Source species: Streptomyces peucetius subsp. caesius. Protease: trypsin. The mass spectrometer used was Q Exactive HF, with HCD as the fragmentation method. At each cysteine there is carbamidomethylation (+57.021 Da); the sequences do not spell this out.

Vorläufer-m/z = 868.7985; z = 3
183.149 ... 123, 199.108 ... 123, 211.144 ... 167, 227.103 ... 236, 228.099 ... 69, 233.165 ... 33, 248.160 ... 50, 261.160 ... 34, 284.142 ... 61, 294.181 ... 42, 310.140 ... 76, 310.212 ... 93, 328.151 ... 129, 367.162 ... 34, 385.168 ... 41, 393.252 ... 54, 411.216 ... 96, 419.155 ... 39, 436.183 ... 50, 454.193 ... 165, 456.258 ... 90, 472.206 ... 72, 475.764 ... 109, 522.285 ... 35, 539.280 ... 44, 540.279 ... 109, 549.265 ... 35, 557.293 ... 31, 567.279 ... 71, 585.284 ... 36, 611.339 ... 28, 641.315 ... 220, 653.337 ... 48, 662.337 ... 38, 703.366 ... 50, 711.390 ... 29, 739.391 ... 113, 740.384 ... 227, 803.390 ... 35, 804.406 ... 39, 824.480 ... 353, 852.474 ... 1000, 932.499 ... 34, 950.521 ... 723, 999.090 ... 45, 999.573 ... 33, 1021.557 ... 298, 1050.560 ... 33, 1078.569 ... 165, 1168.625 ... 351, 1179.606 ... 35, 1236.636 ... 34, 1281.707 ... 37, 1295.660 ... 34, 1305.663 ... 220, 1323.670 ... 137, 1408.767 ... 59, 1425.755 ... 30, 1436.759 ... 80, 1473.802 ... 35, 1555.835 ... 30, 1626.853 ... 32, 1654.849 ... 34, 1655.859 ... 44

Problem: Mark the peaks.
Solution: [(248.160, "y2+"), (641.315, "y5+"), (740.384, "y6+"), (950.521, "y8+"), (475.764, "y8++"), (1021.557, "y9+"), (1168.625, "y10+"), (1281.707, "y11+"), (1425.755, "y13+"), (1655.859, "y15+"), (456.258, "b4+"), (739.391, "b6+"), (852.474, "b7+"), (1078.569, "b9+"), (1179.606, "b10+"), (1236.636, "b11+"), (1323.670, "b12+"), (662.337, "b12++"), (1436.759, "b13+"), (1654.849, "b15+"), (932.499, "b8-NH3+"), (1305.663, "b12-H2O+"), (653.337, "b12-H2O++"), (711.390, "a6+"), (824.480, "a7+"), (1408.767, "a13+"), (183.149, "int. IP-CO"), (199.108, "int. PE-CO"), (211.144, "int. IP"), (227.103, "int. PE"), (233.165, "int. LF-CO"), (261.160, "int. LF"), (284.142, "int. PW"), (310.140, "int. PET-H2O"), (310.212, "int. PLV"), (328.151, "int. PET"), (472.206, "int. PETGS"), (585.284, "int. PETGSL"), (703.366, "int. PLVTEY")]

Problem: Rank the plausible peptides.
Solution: {"AVERPWIPETGSLFAPLVTEYTK": "almost certain"}

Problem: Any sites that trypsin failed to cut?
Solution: None.

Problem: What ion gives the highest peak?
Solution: m/z 852.474 = b7+; the first 7 residues (AVERPWI), charge 1+.

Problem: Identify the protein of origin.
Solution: Extracellular solute-binding protein (OGH68_28780, A0ABY6IGM8), residues 374 to 396.

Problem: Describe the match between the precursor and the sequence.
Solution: Theory gives m/z 868.7951; the error is then +3.9 ppm.